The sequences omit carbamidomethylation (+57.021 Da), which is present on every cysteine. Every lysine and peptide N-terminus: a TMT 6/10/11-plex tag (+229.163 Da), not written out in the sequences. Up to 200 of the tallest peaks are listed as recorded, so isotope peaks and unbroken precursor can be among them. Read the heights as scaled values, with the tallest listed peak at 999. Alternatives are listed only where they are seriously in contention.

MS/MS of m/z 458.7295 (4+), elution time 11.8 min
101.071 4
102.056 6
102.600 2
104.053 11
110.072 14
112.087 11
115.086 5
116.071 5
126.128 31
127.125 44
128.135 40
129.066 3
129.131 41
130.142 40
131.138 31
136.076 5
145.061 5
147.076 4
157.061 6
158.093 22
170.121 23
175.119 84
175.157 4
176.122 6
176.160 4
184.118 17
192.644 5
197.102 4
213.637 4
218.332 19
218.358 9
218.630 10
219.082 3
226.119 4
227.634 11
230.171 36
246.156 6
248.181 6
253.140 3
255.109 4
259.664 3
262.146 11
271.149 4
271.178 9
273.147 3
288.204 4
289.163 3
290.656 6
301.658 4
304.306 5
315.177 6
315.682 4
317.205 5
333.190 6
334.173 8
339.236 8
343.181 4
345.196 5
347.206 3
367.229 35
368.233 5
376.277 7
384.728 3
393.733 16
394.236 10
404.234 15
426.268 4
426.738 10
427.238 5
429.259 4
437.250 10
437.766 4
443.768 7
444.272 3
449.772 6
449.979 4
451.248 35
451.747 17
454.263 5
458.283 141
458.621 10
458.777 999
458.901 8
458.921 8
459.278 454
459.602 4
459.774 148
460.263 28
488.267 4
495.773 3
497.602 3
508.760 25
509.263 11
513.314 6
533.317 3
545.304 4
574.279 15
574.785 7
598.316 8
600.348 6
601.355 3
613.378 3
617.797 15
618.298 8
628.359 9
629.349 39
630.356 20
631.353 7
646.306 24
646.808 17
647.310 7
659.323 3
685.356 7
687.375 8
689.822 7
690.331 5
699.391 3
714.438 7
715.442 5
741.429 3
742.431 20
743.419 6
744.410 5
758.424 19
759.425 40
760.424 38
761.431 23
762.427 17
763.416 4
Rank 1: HSSGSMDDRPSISAR
P(correct): 0.99
PTMs: only the fixed ones
Molecular formula: C70[13C]4H123N24[15N]O27S
Theoretical neutral mass: 1830.8845 Da
Bond coverage: 11 of 14
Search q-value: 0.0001
Peak assignments:
Imm-M	104.053
Imm-H	110.072
Imm-R-NH3	112.087
reporter	126.128
reporter	127.125
reporter	128.135
reporter	129.131
reporter	130.142
reporter	131.138
internal-SG	145.061
y1-NH3	158.093
y1	175.119
y1 isotope	176.122
b1(2+)	184.118
b2-H2O(2+)	218.630
internal-SM	219.082
b2(2+)	227.634
whole tag	230.171
y2	246.156
b3-H2O(2+)	262.146
b3(2+)	271.149
b4-H2O(2+)	290.656
y3-H2O	315.177
y3	333.190
b5-H2O(2+)	334.173
a1	339.236
b5(2+)	343.181
b1	367.229
b1 isotope	368.233
y7-H2O(2+)	384.728
y7(2+)	393.733
y7(2+) isotope	394.236
a2	426.268
y8(2+)	451.248
y8(2+) isotope	451.747
b2	454.263
y9(2+)	508.760
y9(2+) isotope	509.263
y10(2+)	574.279
y10(2+) isotope	574.785
b4	598.316
y11(2+)	617.797
y11(2+) isotope	618.298
y12(2+)	646.306
y12(2+) isotope	646.808
y12(2+) 2nd isotope	647.310
b5	685.356
y13(2+)	689.822

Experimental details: organism=Rattus norvegicus. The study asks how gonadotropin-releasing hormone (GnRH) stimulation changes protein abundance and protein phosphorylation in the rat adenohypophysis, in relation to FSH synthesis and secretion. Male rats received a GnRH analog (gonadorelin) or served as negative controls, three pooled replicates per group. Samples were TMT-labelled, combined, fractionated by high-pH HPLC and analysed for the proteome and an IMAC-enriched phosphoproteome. Sample details: material: adenohypophysis; multiplexed conditions: negative control and GnRH (gonadorelin) treated. Protein cleavage by trypsin. Mass spectrometer: Q Exactive HF. Fragmentation method: HCD.